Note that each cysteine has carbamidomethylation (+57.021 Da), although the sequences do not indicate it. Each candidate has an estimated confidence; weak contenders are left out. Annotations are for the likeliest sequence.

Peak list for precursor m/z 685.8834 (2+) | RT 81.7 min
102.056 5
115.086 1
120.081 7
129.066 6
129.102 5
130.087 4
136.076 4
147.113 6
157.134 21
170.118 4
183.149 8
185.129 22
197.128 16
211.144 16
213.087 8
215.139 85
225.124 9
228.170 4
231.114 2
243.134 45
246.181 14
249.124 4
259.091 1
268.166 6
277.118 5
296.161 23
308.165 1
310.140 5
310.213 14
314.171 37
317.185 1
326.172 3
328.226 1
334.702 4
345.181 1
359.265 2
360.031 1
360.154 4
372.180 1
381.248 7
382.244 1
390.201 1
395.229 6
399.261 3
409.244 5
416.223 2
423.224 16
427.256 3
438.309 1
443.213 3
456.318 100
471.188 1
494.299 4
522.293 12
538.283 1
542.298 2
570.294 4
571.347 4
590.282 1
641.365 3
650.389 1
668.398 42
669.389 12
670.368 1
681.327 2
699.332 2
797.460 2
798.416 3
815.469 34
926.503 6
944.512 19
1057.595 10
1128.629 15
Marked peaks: 147.113 y1 | 246.181 y2 | 359.265 y3 | 456.318 y4 | 571.347 y5 | 668.398 y6 | 334.702 y6 2+ | 815.469 y7 | 944.512 y8 | 1057.595 y9 | 1128.629 y10 | 243.134 b2 | 314.171 b3 | 427.256 b4 | 129.102 y1-H2O | 130.087 y1-NH3 | 228.170 y2-H2O | 438.309 y4-H2O | 650.389 y6-H2O | 797.460 y7-H2O | 926.503 y8-H2O | 225.124 b2-H2O | 296.161 b3-H2O | 409.244 b4-H2O | 538.283 b5-H2O | 102.056 a1 | 215.139 a2 | 399.261 a4 | 157.134 internal-IA-CO | 183.149 internal-PL-CO | 185.129 internal-IA | 211.144 internal-PL | 213.087 internal-PD | 249.124 internal-EF-CO | 277.118 internal-EF | 310.140 internal-PDP | 310.213 internal-PLV | 326.172 internal-DPL | 360.154 internal-FPD | 390.201 internal-LEF | 423.224 internal-PDPL | 522.293 internal-PDPLV | 120.081 imm. F
Interpretation: EIALEFPDPLVK
Chance of being right: 99%
Molecular formula: C65H103N13O19 | Monoisotopic mass: 1369.7493 Da | Precursor mass error: +2.1 ppm | Cleavages seen: 10 of 11

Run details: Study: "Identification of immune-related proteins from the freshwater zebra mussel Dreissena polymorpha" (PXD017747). The sample comes from Dreissena polymorpha. The protease here was trypsin. Recorded on Q Exactive HF.